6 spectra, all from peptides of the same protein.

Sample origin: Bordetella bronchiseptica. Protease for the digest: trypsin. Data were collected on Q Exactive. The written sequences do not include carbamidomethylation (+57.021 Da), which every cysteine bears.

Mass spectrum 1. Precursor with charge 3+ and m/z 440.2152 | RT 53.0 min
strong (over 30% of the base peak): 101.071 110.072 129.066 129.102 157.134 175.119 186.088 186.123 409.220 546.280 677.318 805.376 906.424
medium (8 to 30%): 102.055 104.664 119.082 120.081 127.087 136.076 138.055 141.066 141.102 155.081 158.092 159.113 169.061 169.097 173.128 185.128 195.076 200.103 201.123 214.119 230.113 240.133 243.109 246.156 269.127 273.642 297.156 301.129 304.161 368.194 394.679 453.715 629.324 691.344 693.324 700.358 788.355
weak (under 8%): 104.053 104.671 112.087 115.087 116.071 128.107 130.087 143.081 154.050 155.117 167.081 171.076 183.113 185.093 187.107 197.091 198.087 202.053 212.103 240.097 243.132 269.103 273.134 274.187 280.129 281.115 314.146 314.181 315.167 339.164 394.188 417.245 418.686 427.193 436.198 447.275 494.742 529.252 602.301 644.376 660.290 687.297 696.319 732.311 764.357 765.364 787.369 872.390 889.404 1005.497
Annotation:
175.12 y1
246.16 y2
409.22 y3
546.28 y4
273.64 y4(2+)
677.32 y5
339.16 y5(2+)
805.38 y6
906.42 y7
453.72 y7(2+)
1005.50 y8
129.07 b2
200.10 b3
314.15 b4
158.09 y1-NH3
529.25 y4-NH3
660.29 y5-NH3
788.36 y6-NH3
394.68 y6-NH3(2+)
889.40 y7-NH3
494.74 y8-NH3(2+)
101.07 a2
173.13 VT-CO internal
183.11 VT-H2O internal
186.09 AN internal
186.12 NV-CO internal
201.12 VT internal
212.10 TQ-H2O internal
214.12 NV internal
230.11 TQ internal
243.11 GAN internal
273.13 HY-CO internal
297.16 NVT-H2O internal
301.13 HY internal
315.17 NVT internal
104.05 imm. M
110.07 imm. H
112.09 imm. R-NH3
136.08 imm. Y
Peptide: AGANVTQMHYAR
Posterior probability: 99%

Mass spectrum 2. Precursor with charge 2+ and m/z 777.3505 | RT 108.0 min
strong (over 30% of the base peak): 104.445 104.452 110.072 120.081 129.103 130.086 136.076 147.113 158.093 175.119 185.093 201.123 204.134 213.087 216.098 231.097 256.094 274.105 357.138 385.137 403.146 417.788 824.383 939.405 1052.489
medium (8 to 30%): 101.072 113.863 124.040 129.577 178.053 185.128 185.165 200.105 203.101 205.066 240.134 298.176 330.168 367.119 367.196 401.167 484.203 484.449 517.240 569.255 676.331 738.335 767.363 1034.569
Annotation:
147.11 y1
204.13 y2
367.20 y3
569.26 y5
767.36 y7
824.38 y8
939.41 y9
1052.49 y10
274.11 b3
403.15 b4
129.10 y1-H2O
130.09 y1-NH3
256.09 b3-H2O
385.14 b4-H2O
484.20 b5-H2O
330.17 TEV internal
401.17 PTSD internal
136.08 imm. Y
Peptide: GDTEVLDGPTSDYGK
Posterior probability: 99%

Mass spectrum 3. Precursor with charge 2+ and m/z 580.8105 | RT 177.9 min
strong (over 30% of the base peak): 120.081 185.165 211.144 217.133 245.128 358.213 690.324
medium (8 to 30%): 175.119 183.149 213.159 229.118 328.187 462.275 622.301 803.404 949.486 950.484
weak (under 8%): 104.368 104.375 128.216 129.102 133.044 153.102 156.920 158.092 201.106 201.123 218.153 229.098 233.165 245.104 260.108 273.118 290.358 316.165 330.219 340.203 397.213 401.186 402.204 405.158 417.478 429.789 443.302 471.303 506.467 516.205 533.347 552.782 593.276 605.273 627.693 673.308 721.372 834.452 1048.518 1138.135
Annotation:
175.12 y1
593.28 y5
690.32 y6
803.40 y7
402.20 y7(2+)
950.48 y8
211.14 b2
358.21 b3
471.30 b4
158.09 y1-NH3
273.12 y2-NH3
673.31 y6-NH3
340.20 b3-H2O
183.15 a2
330.22 a3
443.30 a4
217.13 PF-CO internal
245.13 PF internal
401.19 PMTA internal
120.08 imm. F
Peptide: LPFIPMTADR
Posterior probability: 99%
Looks chimeric with: VIDLVCPFAK (2+, m/z 581.32): b2 213.16, b3 328.19, y4 462.28, y5 622.30, y6 721.37, y7 834.45, y8 949.49

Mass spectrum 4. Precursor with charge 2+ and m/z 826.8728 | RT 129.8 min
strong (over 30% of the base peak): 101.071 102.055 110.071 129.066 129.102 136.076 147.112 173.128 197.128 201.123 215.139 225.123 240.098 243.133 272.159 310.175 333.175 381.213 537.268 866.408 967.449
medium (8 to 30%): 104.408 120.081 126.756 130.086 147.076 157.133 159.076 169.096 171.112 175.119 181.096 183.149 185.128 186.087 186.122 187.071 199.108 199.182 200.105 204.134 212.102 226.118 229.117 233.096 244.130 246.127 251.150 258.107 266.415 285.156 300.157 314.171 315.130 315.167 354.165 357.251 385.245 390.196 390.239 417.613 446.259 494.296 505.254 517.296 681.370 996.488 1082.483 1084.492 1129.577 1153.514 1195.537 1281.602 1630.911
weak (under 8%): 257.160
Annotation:
147.11 y1
333.18 y3
390.20 y4
537.27 y5
866.41 y8
967.45 y9
1082.48 y10
1153.51 y11
243.13 b2
129.10 y1-H2O
130.09 y1-NH3
315.17 y3-H2O
225.12 b2-H2O
354.17 b3-H2O
102.06 a1
215.14 a2
300.16 TPT internal
315.13 QAD internal
101.07 imm. Q
120.08 imm. F
Peptide: EIEQADTPTMFGGEK
Posterior probability: 90%

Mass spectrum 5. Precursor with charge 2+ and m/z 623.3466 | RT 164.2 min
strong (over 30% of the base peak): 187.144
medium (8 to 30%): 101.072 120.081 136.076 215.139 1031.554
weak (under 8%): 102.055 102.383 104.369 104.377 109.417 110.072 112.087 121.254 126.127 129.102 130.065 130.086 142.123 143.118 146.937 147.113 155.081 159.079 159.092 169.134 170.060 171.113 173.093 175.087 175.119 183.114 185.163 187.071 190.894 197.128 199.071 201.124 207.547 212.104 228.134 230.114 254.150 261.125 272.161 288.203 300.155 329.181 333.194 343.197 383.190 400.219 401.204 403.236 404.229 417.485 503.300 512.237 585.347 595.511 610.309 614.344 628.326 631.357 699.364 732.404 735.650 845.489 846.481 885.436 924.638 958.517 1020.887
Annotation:
147.11 y1
333.19 y2
404.23 y3
503.30 y4
631.36 y5
732.40 y6
845.49 y7
1031.55 y9
215.14 b2
272.16 b3
401.20 b4
129.10 y1-H2O
130.09 y1-NH3
197.13 b2-H2O
254.15 b3-H2O
383.19 b4-H2O
187.14 a2
614.34 precursor-H2O(2+)
143.12 LG-CO internal
171.11 LG internal
187.07 GE internal
212.10 TQ-H2O internal
228.13 QV internal
230.11 TQ internal
300.16 LGE internal
329.18 TQV internal
343.20 LTQ internal
400.22 TQVA internal
101.07 imm. Q
102.06 imm. E
159.09 imm. W
Peptide: TLGELTQVAWK
Posterior probability: 99%

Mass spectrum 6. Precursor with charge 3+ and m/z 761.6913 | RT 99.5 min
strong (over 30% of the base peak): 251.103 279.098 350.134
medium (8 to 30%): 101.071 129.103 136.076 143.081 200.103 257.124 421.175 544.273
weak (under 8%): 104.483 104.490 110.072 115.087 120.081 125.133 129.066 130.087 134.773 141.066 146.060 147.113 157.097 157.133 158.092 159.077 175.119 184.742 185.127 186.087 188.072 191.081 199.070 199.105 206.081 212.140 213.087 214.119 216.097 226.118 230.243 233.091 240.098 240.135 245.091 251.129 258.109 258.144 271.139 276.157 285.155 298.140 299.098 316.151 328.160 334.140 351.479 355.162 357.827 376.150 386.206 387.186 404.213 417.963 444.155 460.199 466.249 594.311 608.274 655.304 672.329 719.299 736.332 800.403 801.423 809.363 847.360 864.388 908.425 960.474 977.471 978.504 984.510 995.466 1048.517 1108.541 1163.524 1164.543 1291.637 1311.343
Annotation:
147.11 y1
276.16 y2
404.21 y3
608.27 y5
736.33 y6
864.39 y7
977.47 y8
1048.52 y9
1163.52 y10
1291.64 y11
279.10 b2
350.13 b3
421.18 b4
129.10 y1-H2O
130.09 y1-NH3
258.14 y2-H2O
386.21 y3-H2O
387.19 y3-NH3
544.27 y5-CH4SO
672.33 y6-CH4SO
719.30 y6-NH3
847.36 y7-NH3
984.51 y9-CH4SO
995.47 b19-H2O(2+)
251.10 a2
115.09 AA-CO internal
143.08 AA internal
157.10 GV internal
157.13 AL-CO internal
158.09 QG-CO internal
185.13 AL internal
186.09 QG internal
200.10 AQ internal
214.12 AAA internal
240.10 QE-H2O internal
257.12 QQ internal
258.11 QE internal
271.14 AAQ internal
285.16 QGV internal
298.14 VSE-H2O internal
316.15 VSE internal
328.16 AAQG internal
101.07 imm. Q
136.08 imm. Y
Peptide: DYAAAQGVSEKDALQQGM(ox)QEK
Posterior probability: 99%

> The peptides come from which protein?
Phosphomethylpyrimidine synthase (thiC, Q7WQM6).

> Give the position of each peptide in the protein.
EIEQADTPTMFGGEK (43-57), GDTEVLDGPTSDYGK (95-109), AGANVTQMHYAR (133-144), LPFIPMTADR (341-350), TLGELTQVAWK (418-428), DYAAAQGVSEKDALQQGMQEK (602-622).

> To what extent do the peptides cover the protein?
They cover 13% of the protein, 84 of its 637 residues.